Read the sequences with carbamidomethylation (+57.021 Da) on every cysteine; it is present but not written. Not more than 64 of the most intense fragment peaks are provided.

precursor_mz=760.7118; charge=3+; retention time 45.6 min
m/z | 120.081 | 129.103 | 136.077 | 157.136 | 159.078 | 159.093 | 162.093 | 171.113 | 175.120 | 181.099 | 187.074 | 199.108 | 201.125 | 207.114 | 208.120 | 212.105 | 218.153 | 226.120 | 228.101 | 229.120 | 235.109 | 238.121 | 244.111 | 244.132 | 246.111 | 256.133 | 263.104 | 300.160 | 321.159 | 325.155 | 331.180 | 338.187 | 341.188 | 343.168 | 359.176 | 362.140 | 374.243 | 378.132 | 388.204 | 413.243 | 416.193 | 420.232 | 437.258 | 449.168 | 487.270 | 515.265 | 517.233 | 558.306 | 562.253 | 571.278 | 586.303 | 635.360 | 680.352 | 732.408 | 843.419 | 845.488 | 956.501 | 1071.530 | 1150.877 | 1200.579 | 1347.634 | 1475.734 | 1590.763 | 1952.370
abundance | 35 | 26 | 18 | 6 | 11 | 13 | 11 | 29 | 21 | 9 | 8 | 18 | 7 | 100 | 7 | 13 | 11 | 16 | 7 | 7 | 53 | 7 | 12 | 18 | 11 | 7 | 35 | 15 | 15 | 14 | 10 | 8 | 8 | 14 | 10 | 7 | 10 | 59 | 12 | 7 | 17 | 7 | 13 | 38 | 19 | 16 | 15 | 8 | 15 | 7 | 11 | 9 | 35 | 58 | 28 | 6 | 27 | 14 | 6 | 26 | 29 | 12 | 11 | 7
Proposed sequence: SFPTGSIDKFEDIYGWVYR - 0.99
Modified residues: none
Chemical formula: C108H150N24O31
Precursor mass error: +10.4 ppm
Intensity explained: 53%
Backbone bonds with an ion: 12 of 18
Measured neutral mass: 2279.114 Da
Order taken from the database: S1-F2, P3-I7, G15-W16
Fragment matches:
* 120.08 = imm. F
* 136.08 = imm. Y
* 159.08 = int. TG
* 159.09 = imm. W
* 171.11 = int. PT-CO
* 175.12 = y1
* 181.10 = int. PT-H2O
* 199.11 = int. PT
* 201.13 = int. SI
* 207.11 = a2
* 228.10 = int. TGS-H2O
* 229.12 = int. ID
* 235.11 = b2
* 244.11 = int. GW
* 244.13 = int. DK
* 246.11 = int. TGS
* 321.16 = y2-NH3
* 338.19 = y2
* 420.23 = y3-NH3
* 437.26 = y3
* 571.28 = int. PTGSID
* 680.35 = y5
* 843.42 = y6
* 956.50 = y7
* 1071.53 = y8
* 1200.58 = y9
* 1347.63 = y10
* 1475.73 = y11
* 1590.76 = y12

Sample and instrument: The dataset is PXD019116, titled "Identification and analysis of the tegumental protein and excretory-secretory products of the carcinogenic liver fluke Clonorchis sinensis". Organisms in this study: Rattus norvegicus and Clonorchis sinensis. enzyme=trypsin. The instrument used was LTQ Orbitrap Elite.